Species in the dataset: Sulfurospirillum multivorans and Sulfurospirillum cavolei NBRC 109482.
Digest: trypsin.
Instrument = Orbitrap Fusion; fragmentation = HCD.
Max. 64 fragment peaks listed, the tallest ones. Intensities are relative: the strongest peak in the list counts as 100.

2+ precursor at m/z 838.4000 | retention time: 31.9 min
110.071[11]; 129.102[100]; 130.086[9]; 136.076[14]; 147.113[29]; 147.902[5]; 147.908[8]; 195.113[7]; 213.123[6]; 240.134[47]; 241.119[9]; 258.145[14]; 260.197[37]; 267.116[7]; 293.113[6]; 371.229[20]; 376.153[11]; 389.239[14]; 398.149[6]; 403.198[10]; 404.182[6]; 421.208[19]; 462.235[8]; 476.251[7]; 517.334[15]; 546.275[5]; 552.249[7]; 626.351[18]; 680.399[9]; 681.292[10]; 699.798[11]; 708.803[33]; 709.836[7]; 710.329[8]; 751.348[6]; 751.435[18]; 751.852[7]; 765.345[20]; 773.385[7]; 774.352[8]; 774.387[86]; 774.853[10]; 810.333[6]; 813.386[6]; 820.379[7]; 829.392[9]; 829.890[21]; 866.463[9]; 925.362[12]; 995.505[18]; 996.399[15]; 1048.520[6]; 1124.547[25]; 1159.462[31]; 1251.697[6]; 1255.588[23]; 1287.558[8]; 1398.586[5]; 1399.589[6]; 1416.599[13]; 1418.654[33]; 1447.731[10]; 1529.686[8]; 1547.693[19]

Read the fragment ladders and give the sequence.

From precursor m/z 838.4000 and charge 2+, the neutral mass comes to 1674.785 Da.

From a start of water plus a proton (19.018), the y ions read from the C-terminal end:
y1 147.113: +128.095 = K
y2 260.197: +113.084 = L/I
y3 389.239: +129.042 = E
y4 517.334: +128.095 = K
y5 680.399: +163.065 = Y
y6 751.435: +71.036 = A
y7 866.463: +115.028 = D
y8 995.505: +129.042 = E
y9 1124.547: +129.042 = E
y10 1255.588: +131.041 = M
y11 1418.654: +163.066 = Y
y12 1547.693: +129.039 = E
Spacing between the final y ion and MH+: 128.10 = K

From the N-terminus, the b series, with one proton (1.007) as its origin:
b2 258.145: +257.138 = a mass that would fit E + K, or R + T
b3 421.208: +163.063 = Y
b4 552.249: +131.041 = M
b5 681.292: +129.043 = E
b6 810.333: +129.041 = E
b7 925.362: +115.029 = D
b8 996.399: +71.037 = A
b9 1159.462: +163.063 = Y
b10 1287.558: +128.096 = K
b11 1416.599: +129.041 = E
b12 1529.686: +113.087 = L/I
From the final b ion to the full peptide (MH+, water subtracted): 128.10 = K

The assignment is KEYMEEDAYKEIK, and calculation gives its mass as 1674.781 Da. The steps do not tell L from I, so the letters chosen there are not shown by the ladders.

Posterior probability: 99%
Fragment annotation: y1-H2O = 129.102, y1-NH3 = 130.086, imm Y = 136.076, y1 = 147.113, b2-H2O = 240.134, b2-NH3 = 241.119, b2 = 258.145, y2 = 260.197, int(EY) = 293.113, y3-H2O = 371.229, y3 = 389.239, b3-H2O = 403.198, b3-NH3 = 404.182, b3 = 421.208, y4 = 517.334, b4 = 552.249, y5 = 680.399, b5 = 681.292, b11-H2O²⁺ = 699.798, b11²⁺ = 708.803, y11²⁺ = 709.836, y6 = 751.435, b12²⁺ = 765.345, y12²⁺ = 774.352, y12²⁺ isotope = 774.853, b6 = 810.333, p-H2O²⁺ = 829.392, p-NH3²⁺ = 829.890, y7 = 866.463, b7 = 925.362, y8 = 995.505, b8 = 996.399, y9 = 1124.547, b9 = 1159.462, y10 = 1255.588, b10 = 1287.558, b11-H2O = 1398.586, b11-H2O isotope = 1399.589, b11 = 1416.599, y11 = 1418.654, b12 = 1529.686, y12 = 1547.693